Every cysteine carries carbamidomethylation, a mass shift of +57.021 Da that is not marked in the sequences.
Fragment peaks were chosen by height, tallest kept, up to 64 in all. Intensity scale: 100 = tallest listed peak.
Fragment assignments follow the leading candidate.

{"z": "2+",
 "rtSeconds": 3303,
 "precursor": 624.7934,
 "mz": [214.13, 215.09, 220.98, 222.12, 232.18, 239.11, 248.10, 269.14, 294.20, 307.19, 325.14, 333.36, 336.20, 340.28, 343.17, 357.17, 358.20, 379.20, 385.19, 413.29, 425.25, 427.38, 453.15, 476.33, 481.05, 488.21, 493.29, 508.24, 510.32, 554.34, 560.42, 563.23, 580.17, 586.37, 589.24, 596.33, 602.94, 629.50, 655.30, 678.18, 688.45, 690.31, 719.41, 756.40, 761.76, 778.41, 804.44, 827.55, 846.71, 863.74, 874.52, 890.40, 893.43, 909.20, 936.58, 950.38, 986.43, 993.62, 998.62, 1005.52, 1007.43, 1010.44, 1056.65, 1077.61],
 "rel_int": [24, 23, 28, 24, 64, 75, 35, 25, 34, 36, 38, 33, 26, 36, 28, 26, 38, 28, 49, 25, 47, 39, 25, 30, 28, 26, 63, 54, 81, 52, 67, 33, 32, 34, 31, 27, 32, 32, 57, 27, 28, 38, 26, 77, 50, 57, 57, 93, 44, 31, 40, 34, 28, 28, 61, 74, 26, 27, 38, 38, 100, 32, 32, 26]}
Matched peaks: y2 +GR at 232.18; y3 +F at 379.20; y5 +GG at 493.29; y8 +NGN at 778.41; y9 +D at 893.43; y10 +G at 950.38; y11 +G at 1007.43; y13 2+ +AL at 596.33; b9 at 756.40; b6-H2O at 453.15; y2-H2O or a3 at 214.13
Best hit: GALGGDNGNGGFGR
ID confidence: 99%
Monoisotopic mass: 1247.5643 Da | Precursor error: +6.4 ppm | Intensity explained: 22% | Cleavages seen: 8 of 13 | Measured neutral mass: 1247.572 Da | Residues whose order the peaks leave open: A2-L3, N7-N9, G13-R14

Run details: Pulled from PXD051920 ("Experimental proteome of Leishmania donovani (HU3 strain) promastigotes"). The material is from Leishmania donovani. Conditions of this sample: strain: HU3; material: promastigote cells; time: mid-logarithmic growth phase; medium: RPMI with 10% fetal bovine serum and hemin. Protease used: trypsin. The instrument in this experiment was LTQ Orbitrap Velos. The fragment scans are low resolution (about ±0.5 m/z).